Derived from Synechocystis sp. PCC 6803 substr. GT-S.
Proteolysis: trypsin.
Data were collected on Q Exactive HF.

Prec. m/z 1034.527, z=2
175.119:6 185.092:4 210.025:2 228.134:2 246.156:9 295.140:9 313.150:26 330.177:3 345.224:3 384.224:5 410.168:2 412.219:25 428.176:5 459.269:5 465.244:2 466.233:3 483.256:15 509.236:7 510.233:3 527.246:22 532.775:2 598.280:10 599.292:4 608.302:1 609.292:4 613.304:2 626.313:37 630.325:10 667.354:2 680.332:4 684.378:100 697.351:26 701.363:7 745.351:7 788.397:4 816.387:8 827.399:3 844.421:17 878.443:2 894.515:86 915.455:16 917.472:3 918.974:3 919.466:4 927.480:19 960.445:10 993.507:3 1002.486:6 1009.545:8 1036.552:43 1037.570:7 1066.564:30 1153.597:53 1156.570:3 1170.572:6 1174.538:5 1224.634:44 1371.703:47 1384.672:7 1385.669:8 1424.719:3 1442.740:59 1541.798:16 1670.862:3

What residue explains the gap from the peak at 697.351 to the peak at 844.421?
Measured gap 147.070 versus residue mass 147.068: a match to phenylalanine (F).

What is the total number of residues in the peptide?
It has 20 residues.

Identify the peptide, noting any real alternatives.
VDPSQVAFASGDPIPQNVAR
Chance of being right: 0.99
Alternatives: none

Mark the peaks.
175.119	y1
246.156	y2
345.224	y3
459.269	y4
684.378	y6
894.515	y8
1009.545	y9
1066.564	y10
1153.597	y11
1224.634	y12
1371.703	y13
1442.740	y14
1541.798	y15
927.480	y18(2+)
527.246	b5
626.313	b6
697.351	b7
844.421	b8
915.455	b9
1002.486	b10
1174.538	b12
1384.672	b14
667.354	y6-17
1424.719	y14-18
918.974	y18-17(2+)
509.236	b5-18
608.302	b6-18
609.292	b6-17
827.399	b8-17
185.092	int(PS)
228.134	int(QV)
295.140	int(PSQ-18)
313.150	int(PSQ)
412.219	int(PSQV)
428.176	int(DPSQ)
483.256	int(PSQVA)
630.325	int(PSQVAF)
1385.669	b14 M+1

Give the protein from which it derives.
Sll1873 protein (sll1873, P74135), residues 81 to 100.